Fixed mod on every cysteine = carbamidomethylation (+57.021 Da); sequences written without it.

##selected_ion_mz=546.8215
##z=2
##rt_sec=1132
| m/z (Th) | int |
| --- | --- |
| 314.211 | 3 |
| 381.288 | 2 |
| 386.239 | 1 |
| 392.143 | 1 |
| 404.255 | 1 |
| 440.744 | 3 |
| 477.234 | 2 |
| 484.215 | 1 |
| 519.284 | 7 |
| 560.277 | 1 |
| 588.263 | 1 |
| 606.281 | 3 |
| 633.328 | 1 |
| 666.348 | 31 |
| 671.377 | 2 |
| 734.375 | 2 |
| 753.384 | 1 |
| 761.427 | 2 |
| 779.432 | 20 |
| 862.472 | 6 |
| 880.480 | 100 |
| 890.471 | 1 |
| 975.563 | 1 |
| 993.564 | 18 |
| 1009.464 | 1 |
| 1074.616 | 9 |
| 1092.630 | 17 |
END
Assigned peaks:
ion	m/z
y7	880.480
y5	666.348
y6	779.432
y8	993.564
parent	1092.630
y4	519.284
y7-H2O	862.472
y7^2	440.744
b3	314.211
b6-H2O	671.377
int. TLFD	477.234
y6-H2O	761.427
y3-H2O	386.239
y3	404.255
y8-H2O	975.563
Peptide: VITLFDEKK
ID confidence: 0.99
Other candidates: none
PTMs: none; Monoisotopic mass: 1091.6227 Da; Precursor error: +5.3 ppm; Bond coverage: 6 of 8; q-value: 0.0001; Residues whose order the peaks leave open: E7-K9

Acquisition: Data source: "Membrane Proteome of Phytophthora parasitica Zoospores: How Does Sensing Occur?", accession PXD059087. Sample from Phytophthora nicotianae. Recorded for this sample: material: zoospore flagella membrane fraction; time: zoospore stage; medium: V8 liquid medium, then 2% water agar for 7 days, zoospores released in water; extract: membrane-enriched (Mem-PER), SDS-PAGE gel band in-gel tryptic digest. Digestion: trypsin. Spectrometer: timsTOF Pro.